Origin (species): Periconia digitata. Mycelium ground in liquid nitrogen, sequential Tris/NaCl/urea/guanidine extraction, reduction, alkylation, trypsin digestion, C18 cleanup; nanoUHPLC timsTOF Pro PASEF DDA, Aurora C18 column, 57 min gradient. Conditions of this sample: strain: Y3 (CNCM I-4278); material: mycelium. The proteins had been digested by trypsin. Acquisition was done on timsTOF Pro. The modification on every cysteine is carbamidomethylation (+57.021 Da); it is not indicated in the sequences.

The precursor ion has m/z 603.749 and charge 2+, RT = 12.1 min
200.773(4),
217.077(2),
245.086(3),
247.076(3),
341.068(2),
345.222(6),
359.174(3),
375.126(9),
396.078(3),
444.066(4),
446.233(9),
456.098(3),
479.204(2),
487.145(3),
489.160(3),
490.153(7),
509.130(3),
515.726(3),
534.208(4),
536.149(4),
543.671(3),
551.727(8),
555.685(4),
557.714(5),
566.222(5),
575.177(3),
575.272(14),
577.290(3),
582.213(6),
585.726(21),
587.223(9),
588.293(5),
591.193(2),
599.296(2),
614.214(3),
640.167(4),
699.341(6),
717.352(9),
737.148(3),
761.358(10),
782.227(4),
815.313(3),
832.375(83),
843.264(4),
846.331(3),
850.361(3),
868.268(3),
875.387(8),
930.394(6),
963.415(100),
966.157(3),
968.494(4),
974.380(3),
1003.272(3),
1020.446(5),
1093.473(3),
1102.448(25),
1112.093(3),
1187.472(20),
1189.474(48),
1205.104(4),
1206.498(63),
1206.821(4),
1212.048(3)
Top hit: NEMDENEGLR
Probability: 90%
Mods: none; Matched intensity: 47%; Cleavages seen: 4 of 9; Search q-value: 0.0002; Protein: Gag1-like clamp domain-containing protein (PDIGIT_LOCUS12372, A0A9W4UQN3); Protein's organism: Periconia digitata; Neutral mass: 1205.483 Da
Ion assignments: 345.222 (y3), 717.352 (y6), 359.174 (y6^2), 832.375 (y7), 963.415 (y8), 375.126 (b3), 490.153 (b4), 699.341 (y6-H2O), 1206.498 (precursor)